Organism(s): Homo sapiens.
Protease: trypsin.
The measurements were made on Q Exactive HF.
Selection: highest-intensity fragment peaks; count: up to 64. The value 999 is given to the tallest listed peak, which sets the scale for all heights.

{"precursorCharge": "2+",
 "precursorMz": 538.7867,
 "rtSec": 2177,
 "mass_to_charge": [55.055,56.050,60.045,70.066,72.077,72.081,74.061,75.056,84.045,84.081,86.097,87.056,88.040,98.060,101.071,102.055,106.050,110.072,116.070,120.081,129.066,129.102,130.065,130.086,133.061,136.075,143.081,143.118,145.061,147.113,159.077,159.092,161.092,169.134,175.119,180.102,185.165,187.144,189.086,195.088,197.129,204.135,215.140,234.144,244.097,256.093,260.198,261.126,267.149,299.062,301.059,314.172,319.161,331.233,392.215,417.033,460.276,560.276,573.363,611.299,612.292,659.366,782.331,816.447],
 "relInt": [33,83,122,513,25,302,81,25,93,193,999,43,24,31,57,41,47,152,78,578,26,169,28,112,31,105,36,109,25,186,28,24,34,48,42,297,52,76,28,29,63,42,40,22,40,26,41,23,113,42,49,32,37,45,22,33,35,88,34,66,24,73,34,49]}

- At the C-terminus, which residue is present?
  Residue: lysine (K).

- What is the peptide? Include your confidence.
  LM[+15.9949]DQLEALK, probability 0.99

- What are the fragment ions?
  84.045 is immonium E-18 | 84.081 is immonium K-17 | 86.097 is immonium L/I | 88.040 is immonium D | 101.071 is immonium Q | 102.055 is immonium E | 129.102 is y1-18 | 130.086 is y1-17 | 147.113 is y1 | 197.129 is b2-64 | 260.198 is y2 | 261.126 is b2 | 314.172 is int(LEA) | 331.233 is y3 | 460.276 is y4 | 573.363 is y5 | 816.447 is y7

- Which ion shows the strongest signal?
  m/z 86.097 is immonium L/I: the immonium ion of leucine or isoleucine.

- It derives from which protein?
  Vacuolar protein sorting-associated protein VTA1 homolog (VTA1, Q9NP79), residues 63 to 71.

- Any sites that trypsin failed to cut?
  There are none.

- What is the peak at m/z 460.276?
  Ion y4 is the peak at m/z 460.276: the last 4 residues (EALK), charge 1+.